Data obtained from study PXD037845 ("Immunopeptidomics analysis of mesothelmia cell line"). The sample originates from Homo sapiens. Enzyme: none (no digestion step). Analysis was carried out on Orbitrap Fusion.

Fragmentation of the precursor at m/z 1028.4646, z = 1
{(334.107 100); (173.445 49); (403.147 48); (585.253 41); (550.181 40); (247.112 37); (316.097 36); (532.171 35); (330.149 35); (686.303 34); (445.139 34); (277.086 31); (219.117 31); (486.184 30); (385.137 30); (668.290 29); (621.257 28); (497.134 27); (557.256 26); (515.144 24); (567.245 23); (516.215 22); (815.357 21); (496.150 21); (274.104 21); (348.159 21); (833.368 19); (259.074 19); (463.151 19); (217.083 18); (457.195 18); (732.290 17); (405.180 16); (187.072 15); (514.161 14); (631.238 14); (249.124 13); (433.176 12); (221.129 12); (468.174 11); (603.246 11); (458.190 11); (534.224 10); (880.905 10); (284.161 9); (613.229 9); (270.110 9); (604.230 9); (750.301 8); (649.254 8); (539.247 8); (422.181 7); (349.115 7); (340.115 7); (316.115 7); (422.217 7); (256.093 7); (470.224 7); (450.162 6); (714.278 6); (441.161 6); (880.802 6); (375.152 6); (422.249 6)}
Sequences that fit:
* SEGEM(ox)VTFI, 0.99
PTMs: oxidation on M5 | Monoisotopic mass: 1027.4532 Da | Precursor error: +4.0 ppm | Explained intensity: 31% | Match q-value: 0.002 | From protein: Bifunctional glutamate/proline--tRNA ligase (EPRS1, P07814) | Location: 561-569 | Protein's organism: Homo sapiens | Measured neutral mass: 1027.457 Da | Order taken from the database: S1-E2, F8-I9
Explained peaks:
ion	m/z
b2	217.083
b3	274.104
a4	375.152
b4-H2O	385.137
b4	403.147
b5-CH4SO	486.184
b5-H2O	532.171
b5	550.181
b6-CH4SO	585.253
a6	621.257
b6-H2O	631.238
b6	649.254
b7-CH4SO	686.303
b7-H2O	732.290
b7	750.301
b8-CH4SO	833.368